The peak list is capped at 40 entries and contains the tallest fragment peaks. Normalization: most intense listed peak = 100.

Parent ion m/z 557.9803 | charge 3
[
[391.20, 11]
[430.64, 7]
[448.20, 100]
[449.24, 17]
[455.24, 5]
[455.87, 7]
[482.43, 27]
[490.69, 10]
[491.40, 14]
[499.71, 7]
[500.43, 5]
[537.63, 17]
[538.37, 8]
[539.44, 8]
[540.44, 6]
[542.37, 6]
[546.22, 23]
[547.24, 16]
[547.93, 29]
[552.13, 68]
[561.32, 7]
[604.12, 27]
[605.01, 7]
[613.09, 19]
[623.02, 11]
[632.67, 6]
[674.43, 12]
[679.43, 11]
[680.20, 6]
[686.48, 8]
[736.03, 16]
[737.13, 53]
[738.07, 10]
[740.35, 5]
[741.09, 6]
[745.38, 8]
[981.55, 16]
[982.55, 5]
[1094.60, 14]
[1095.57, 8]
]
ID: QADIERLTALLGSER
Assignment confidence: 0.99
Other possibilities: n/a
Mods: none; Monoisotopic mass: 1670.8951 Da; Backbone bonds with an ion: 8 of 14; Observed mass: 1670.919 Da; Residues whose order the peaks leave open: Q1-A2, E5-T8, S13-R15
Matched peaks: y4 (448.20) | p-H2O+++ (552.13) | y13++ (737.13) | b11-H2O++ (604.12) | b11++ (613.09) | y4 isotope (449.24) | y6 (674.43) | y12++ (679.43) | y11++ (623.02) | y3 (391.20) | b9-H2O++ (490.69) | y7 (745.38) | y5 (561.32) | b9++ (499.71) | b14-H2O++ (740.35) | b8-H2O++ (455.24)

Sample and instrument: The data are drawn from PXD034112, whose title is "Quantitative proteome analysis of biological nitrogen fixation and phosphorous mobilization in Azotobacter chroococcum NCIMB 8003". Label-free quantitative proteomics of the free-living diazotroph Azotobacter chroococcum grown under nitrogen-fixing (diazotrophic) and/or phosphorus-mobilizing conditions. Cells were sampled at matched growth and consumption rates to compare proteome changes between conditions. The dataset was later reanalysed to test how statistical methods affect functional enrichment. Sample conditions: organism: Azotobacter chroococcum; strain: NCIMB 8003; material: cells. Cleavage enzyme: trypsin. Instrument: Orbitrap Fusion, CID. The fragment scans are low resolution (about ±0.5 m/z).